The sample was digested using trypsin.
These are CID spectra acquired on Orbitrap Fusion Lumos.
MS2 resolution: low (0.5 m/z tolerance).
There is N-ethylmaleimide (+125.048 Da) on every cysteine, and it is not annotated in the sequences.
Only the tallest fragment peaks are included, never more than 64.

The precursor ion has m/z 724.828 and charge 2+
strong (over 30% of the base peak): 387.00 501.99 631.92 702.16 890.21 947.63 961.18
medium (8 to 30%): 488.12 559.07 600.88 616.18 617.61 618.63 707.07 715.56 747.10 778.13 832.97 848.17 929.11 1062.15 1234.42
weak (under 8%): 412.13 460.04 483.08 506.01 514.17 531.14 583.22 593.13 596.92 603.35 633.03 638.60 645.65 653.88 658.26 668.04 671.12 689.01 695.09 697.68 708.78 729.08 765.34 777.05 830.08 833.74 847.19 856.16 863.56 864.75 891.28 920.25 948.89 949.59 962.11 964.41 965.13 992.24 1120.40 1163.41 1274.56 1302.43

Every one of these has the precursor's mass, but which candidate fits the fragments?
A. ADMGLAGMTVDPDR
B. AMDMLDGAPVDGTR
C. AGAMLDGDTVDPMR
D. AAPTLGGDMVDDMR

ADMGLAGMTVDPDR, option A. Match counts for b and y ions: 17 for A, 4 for B, 7 for C and 3 for D.

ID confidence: 0.99
Peaks accounted for: y3 387.00, a5 460.04, b5 488.12, y4 501.99, a6 531.14, b6 559.07, y5-H2O 583.22, y5 600.88, b7 616.18, y12^2+ 631.92, y6 702.16, precursor-H2O^2+ 715.56, b8-H2O 729.08, b8 747.10, b9-H2O 830.08, y7 832.97, b9 848.17, y8 890.21, y8 isotope 891.28, b10-H2O 929.11, y9 961.18, y9 isotope 962.11, b11 1062.15